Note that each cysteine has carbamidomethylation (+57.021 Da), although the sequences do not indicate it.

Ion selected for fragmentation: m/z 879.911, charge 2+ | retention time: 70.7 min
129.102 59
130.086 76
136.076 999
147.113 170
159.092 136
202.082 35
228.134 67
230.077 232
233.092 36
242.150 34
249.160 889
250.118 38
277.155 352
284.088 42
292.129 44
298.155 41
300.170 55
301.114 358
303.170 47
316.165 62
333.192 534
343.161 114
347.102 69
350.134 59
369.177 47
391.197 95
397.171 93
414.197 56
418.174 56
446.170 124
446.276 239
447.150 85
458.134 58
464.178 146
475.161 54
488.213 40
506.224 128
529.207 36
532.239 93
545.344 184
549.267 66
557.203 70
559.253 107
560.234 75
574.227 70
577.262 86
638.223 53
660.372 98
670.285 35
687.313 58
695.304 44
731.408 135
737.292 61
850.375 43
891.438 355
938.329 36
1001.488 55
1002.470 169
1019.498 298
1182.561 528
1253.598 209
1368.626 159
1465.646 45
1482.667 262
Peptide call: YLNDAYQCADVIWK
Chance of being right: 99%
Elemental formula: C80H115N19O24S | Calculated monoisotopic mass: 1757.8083 Da | Cleavages seen: 12 of 13 | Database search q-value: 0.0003 | Order taken from the database: Y1-L2
What each peak is: 129.102 (y1-H2O); 130.086 (y1-NH3); 136.076 (imm(Y)); 147.113 (y1); 159.092 (imm(W)); 202.082 (internal ND-CO); 228.134 (internal LN); 230.077 (internal ND); 249.160 (a2); 277.155 (b2); 292.129 (internal YQ); 300.170 (internal IW); 301.114 (internal NDA); 316.165 (y2-NH3); 333.192 (y2); 343.161 (internal LND); 347.102 (internal CAD); 350.134 (internal DAY); 391.197 (b3); 414.197 (internal LNDA); 446.170 (internal CADV); 446.276 (y3); 464.178 (internal NDAY); 475.161 (internal QCAD); 488.213 (b4-H2O); 506.224 (b4); 545.344 (y4); 549.267 (a5); 559.253 (b5-H2O); 560.234 (b5-NH3); 577.262 (b5); 660.372 (y5); 731.408 (y6); 850.375 (b7-H2O); 891.438 (y7); 1001.488 (y8-H2O); 1002.470 (y8-NH3); 1019.498 (y8); 1182.561 (y9); 1253.598 (y10); 1368.626 (y11); 1465.646 (y12-NH3); 1482.667 (y12)

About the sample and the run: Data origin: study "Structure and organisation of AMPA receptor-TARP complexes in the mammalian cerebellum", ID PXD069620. The sample comes from Sus scrofa domesticus. Synaptosomes were solubilised in digitonin or LMNG, with optional anti-GluA2 pre-depletion, then GluA4 complexes were purified by nanobody. Eluates were reduced, alkylated and trypsin-digested, then desalted on stage tips. Nano-LC C18 Q Exactive Plus DDA top15; MaxQuant LFQ/iBAQ. Conditions of this sample: material: cerebellar synaptosome AMPA receptor complexes; treatment: GluA4 nanobody (Nb74) pull-down. The peptides result from digestion with trypsin. MS2 spectra: HCD, acquired on Q Exactive Plus.